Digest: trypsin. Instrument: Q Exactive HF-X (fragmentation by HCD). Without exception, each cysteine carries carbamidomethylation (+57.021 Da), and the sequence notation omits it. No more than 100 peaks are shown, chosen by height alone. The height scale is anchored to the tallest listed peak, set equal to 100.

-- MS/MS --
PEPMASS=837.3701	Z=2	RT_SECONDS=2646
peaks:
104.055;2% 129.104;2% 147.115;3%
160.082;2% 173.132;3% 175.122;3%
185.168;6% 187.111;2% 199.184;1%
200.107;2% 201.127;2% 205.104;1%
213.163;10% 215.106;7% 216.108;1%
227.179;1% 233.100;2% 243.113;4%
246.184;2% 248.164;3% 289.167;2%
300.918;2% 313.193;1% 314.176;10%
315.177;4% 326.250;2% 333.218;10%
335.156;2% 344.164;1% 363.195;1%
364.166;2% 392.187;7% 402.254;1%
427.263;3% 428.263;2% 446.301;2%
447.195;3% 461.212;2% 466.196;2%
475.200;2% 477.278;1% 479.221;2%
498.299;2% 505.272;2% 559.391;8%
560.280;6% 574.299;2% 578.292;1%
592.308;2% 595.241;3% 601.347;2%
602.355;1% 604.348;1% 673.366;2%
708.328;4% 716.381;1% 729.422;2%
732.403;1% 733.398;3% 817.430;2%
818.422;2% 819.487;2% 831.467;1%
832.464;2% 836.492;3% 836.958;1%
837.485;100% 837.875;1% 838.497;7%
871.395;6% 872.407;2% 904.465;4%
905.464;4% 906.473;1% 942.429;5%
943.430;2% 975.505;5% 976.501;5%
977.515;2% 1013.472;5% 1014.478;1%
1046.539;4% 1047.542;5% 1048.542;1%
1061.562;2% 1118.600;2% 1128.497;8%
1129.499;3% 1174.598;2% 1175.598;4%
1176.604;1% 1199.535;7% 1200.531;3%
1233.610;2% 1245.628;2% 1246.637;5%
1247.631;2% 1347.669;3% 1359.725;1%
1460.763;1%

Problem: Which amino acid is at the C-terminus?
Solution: R = arginine.

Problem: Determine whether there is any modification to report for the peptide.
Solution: No, there is none to report.

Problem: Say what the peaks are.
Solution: [(104.055, "imm M"), (175.122, "y1"), (205.104, "a2"), (233.100, "b2"), (335.156, "y2"), (466.196, "y3"), (475.200, "b4"), (595.241, "y4"), (708.328, "y5"), (871.395, "y6"), (942.429, "y7"), (943.430, "y7 iso1"), (1013.472, "y8"), (1014.478, "y8 iso1"), (1128.497, "y9"), (1129.499, "y9 iso1"), (1199.535, "y10"), (1200.531, "y10 iso1")]

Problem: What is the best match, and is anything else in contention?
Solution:
  MTNQADAAYLEMCR 0.99

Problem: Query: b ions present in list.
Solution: b2 and b4.